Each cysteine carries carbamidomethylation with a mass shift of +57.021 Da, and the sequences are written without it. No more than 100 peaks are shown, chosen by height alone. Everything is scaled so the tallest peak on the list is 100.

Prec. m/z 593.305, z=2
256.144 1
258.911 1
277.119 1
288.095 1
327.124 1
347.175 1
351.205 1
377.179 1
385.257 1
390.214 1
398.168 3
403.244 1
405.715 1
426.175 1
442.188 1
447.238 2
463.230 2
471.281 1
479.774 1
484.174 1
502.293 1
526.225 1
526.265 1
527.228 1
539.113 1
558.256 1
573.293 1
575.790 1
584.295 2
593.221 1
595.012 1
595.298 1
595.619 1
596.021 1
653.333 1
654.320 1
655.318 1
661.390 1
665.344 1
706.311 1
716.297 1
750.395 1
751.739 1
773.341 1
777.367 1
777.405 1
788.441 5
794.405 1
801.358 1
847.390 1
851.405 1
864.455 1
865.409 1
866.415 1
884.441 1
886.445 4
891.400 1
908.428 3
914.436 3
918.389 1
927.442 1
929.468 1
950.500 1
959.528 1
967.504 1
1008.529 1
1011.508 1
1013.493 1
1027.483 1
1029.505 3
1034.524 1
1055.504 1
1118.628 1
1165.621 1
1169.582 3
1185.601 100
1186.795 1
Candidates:
1) LFDQAFGLPR plus a sodium ion in place of a proton (+21.982 Da), site not determined (about even)
Peak labels: 385.257 y3 +LPR, 788.441 y7, 463.230 y8^2 +D[Cation:Na], 398.168 b3 +LFD[Cation:Na], 526.225 b4 +Q, 801.358 b7 +AFG, 914.436 b8 +L, 1011.508 b9 +P, 908.428 y8-17, 1055.504 y9-17, 886.445 a8, 584.295 prec-18^2, 1185.601 prec

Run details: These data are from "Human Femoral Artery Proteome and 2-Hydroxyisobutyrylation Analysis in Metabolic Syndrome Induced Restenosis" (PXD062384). Organism of origin: Homo sapiens. Tissue ground in liquid nitrogen, lysed in Triton X-100 buffer with protease inhibitors, acetone precipitated, trypsin digested, reduced and alkylated, desalted on Strata X SPE; Khib peptide enrichment for the modification analysis; timsTOF Pro LC-MS/MS. Protease for the digest: trypsin. The instrument used was timsTOF Pro. Note that fragments of known charge are reported as if singly charged.